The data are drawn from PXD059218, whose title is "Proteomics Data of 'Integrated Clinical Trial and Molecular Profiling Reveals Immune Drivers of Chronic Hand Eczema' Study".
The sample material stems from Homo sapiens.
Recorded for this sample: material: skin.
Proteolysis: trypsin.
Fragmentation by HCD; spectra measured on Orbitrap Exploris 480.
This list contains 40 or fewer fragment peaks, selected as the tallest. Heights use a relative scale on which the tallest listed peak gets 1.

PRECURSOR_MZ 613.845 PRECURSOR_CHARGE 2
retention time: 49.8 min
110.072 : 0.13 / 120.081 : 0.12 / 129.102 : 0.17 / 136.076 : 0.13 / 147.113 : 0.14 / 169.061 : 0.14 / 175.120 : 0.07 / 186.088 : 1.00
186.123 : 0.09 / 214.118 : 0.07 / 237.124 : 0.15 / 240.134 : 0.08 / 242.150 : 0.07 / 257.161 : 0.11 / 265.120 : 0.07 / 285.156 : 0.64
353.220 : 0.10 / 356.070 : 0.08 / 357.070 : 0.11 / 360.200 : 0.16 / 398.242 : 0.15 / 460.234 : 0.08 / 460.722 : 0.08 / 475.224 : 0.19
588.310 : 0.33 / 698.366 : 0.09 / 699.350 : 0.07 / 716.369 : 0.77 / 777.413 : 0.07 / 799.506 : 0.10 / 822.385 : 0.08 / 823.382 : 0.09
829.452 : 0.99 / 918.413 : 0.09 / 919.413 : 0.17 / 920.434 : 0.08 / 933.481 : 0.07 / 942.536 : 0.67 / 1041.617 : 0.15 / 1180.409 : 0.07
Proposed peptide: ANVLLQIDNAR
Conf.: about even
Also possible: ANVILQIDNAR, about even
These differ only by I and L, which have the same mass.
Neutral mass: 1225.675 Da
Assigned peaks for the leading candidate: 169.061 b2-NH3, 175.120 y1, 186.088 b2, 186.123 internal NV-CO, 214.118 internal NV, 242.150 internal LQ, 257.161 a3, 285.156 b3, 360.200 y3, 398.242 b4, 475.224 y4, 588.310 y5, 698.366 y6-H2O, 699.350 y6-NH3, 716.369 y6, 829.452 y7, 942.536 y8, 1041.617 y9